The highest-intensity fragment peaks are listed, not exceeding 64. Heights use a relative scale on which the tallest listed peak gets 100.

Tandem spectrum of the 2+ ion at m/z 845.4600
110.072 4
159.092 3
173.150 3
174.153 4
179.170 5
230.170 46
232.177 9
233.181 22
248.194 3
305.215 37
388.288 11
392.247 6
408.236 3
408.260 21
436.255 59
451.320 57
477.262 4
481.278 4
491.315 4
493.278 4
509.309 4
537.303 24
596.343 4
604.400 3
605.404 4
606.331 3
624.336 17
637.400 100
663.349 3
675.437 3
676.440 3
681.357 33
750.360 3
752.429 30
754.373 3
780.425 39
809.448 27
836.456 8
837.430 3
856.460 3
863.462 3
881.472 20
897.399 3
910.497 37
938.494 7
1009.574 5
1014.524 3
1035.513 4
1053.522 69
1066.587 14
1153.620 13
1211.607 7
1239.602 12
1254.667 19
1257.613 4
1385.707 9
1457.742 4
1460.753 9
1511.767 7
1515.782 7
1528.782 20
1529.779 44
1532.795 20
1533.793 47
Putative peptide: [TMTpro]-MTSGVTGDWK[TMTpro]
Estimated confidence: 99%
Theoretical neutral mass: 1688.9053 Da; Bonds covered: 9 of 9; From protein: NADH-ubiquinone oxidoreductase 75 kDa subunit, mitochondrial (NDUFS1, P28331); Protein positions: 502-511; Residues whose order the peaks leave open: none
Interpreted peaks:
110.072 4 ?
159.092 3 immonium W
173.150 3 ?
174.153 4 ?
179.170 5 ?
230.170 46 ?
232.177 9 ?
233.181 22 ?
248.194 3 ?
305.215 37 tag ion
388.288 11 ?
392.247 6 ?
408.236 3 ?
408.260 21 a1+
436.255 59 b1+
451.320 57 y1+
477.262 4 ?
481.278 4 ?
491.315 4 ?
493.278 4 ?
509.309 4 a2+
537.303 24 b2+
596.343 4 a3+
604.400 3 ?
605.404 4 ?
606.331 3 b3-H2O+
624.336 17 b3+
637.400 100 y2+
663.349 3 b4-H2O+
675.437 3 ?
676.440 3 ?
681.357 33 b4+
750.360 3 ?
752.429 30 y3+
754.373 3 ?
780.425 39 b5+
809.448 27 y4+
836.456 8 parent-H2O++
837.430 3 ?
856.460 3 ?
863.462 3 b6-H2O+
881.472 20 b6+
897.399 3 ?
910.497 37 y5+
938.494 7 b7+
1009.574 5 y6+
1014.524 3 ?
1035.513 4 b8-H2O+
1053.522 69 b8+
1066.587 14 y7+
1153.620 13 y8+
1211.607 7 a9+
1239.602 12 b9+
1254.667 19 y9+
1257.613 4 ?
1385.707 9 ?
1457.742 4 ?
1460.753 9 ?
1511.767 7 ?
1515.782 7 ?
1528.782 20 ?
1529.779 44 ?
1532.795 20 ?
1533.793 47 ?

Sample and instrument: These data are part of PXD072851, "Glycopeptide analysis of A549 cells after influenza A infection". Sample details: organism: Homo sapiens; influenza A virus; strain: A549; material: cells; fraction: F13. Peptides were produced with trypsin as the protease. Frag. method: HCD.